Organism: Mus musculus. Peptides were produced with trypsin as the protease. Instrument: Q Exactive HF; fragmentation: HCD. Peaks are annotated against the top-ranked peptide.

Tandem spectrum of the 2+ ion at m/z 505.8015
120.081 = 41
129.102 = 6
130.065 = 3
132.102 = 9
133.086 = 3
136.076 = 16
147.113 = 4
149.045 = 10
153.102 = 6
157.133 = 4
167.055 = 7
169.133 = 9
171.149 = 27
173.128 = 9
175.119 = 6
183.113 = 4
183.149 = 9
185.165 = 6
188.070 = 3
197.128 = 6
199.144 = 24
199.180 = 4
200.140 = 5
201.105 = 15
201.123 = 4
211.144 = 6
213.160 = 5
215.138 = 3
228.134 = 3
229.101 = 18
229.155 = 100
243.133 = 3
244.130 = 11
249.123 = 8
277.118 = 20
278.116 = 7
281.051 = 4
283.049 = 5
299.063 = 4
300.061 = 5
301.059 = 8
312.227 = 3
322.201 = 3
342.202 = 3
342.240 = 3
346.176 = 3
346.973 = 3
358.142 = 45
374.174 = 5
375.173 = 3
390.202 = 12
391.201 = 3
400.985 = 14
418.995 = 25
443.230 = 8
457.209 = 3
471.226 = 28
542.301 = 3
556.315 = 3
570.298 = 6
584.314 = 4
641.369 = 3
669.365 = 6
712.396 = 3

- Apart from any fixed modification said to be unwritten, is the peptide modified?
  No reportable modification.

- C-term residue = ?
  Residue: leucine or isoleucine (L/I).

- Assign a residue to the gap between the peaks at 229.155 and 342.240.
  Gap of 113.085 observed, consistent with residue mass 113.084 for leucine or isoleucine (L/I).

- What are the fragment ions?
  132.102 y1
171.149 a2
199.144 b2
211.144 y2-H2O
229.155 y2
312.227 b3
342.240 y3
358.142 int PME
374.174 int MEL
471.226 int LPME
584.314 y5-H2O
641.369 a6
669.365 b6

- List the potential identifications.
  - VVLPMELPI (98%)

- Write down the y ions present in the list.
  y1, y2 and y3.